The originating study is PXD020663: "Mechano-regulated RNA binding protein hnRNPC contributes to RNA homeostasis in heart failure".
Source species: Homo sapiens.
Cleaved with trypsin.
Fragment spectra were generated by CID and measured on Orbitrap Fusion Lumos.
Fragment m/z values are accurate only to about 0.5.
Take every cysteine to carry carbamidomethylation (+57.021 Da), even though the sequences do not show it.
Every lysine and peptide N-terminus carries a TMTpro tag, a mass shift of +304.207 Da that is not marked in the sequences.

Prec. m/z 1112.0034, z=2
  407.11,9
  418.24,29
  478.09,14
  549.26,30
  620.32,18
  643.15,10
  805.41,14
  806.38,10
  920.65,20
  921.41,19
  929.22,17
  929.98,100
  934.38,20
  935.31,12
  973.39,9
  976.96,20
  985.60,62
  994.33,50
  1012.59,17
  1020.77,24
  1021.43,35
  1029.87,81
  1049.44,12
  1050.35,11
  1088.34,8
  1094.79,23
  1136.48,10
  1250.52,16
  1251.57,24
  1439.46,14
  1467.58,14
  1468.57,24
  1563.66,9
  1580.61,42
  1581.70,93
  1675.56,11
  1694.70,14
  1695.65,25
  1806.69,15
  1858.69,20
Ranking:
- LMAGQEDSNGCINYEAF, probability 0.99
Formula: C88[13C]7H144N22[15N]2O33S2
Precursor mass error: -1.0 ppm
Explained intensity: 29%
Bonds covered: 11 of 16
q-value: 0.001
Order not fixed by the main ion series: G4-Q5, G10-C11, Y14-F17
Peak annotations: 643.15 y5+, 973.39 y8+, 418.24 b1+, 549.26 b2+, 620.32 b3+, 805.41 b5+, 934.38 b6+, 1049.44 b7+, 1136.48 b8+, 1250.52 b9+, 1467.58 b11+, 1580.61 b12+, 1694.70 b13+, 1563.66 b12-NH3+, 1021.43 a7+, 935.31 b6+ iso1